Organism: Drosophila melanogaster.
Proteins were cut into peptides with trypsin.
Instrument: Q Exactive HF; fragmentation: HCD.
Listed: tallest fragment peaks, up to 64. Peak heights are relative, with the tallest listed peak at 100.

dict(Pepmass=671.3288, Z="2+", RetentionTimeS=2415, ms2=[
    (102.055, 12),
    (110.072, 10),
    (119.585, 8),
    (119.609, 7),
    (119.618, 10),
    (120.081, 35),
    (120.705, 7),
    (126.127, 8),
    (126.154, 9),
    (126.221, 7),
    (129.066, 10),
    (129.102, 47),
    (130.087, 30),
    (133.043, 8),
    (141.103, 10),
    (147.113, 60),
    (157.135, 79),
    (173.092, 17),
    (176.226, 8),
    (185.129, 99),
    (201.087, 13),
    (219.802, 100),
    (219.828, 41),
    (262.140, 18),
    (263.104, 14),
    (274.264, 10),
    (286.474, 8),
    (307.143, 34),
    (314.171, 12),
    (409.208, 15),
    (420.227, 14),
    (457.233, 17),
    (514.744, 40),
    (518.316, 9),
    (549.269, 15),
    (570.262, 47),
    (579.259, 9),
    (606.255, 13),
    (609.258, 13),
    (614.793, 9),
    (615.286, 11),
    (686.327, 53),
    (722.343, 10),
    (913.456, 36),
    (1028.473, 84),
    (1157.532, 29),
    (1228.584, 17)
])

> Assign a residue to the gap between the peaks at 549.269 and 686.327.
The gap comes to 137.058. The residue that fits is histidine (H), residue mass 137.059.

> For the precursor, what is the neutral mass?
The calculation (m/z − 1.00728) × 2 returns 1340.643 Da.

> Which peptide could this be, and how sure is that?
IAEN[+0.9840]GGIHELC[+57.0215]K
Reliability: confident

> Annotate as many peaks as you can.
{"b2+": 185.13, "y9+": 1028.47, "a2+": 157.14, "y1+": 147.11, "y5+": 686.33, "y1-H2O+": 129.10, "y10-H2O++": 570.26, "y9++": 514.74, "y8+": 913.46, "y2+": 307.14, "y1-NH3+": 130.09, "y10+": 1157.53, "int(AE-CO)": 173.09, "y8++": 457.23, "y4+": 549.27, "y3+": 420.23, "int(AE)": 201.09, "b3+": 314.17, "immonium E": 102.06, "immonium H": 110.07, "y10++": 579.26, "y11++": 614.79, "immonium C(cam)": 133.04}

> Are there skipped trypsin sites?
Count: 0.

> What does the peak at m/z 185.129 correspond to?
The m/z 185.129 peak is b2+, meaning the first 2 residues (IA), charge 1+.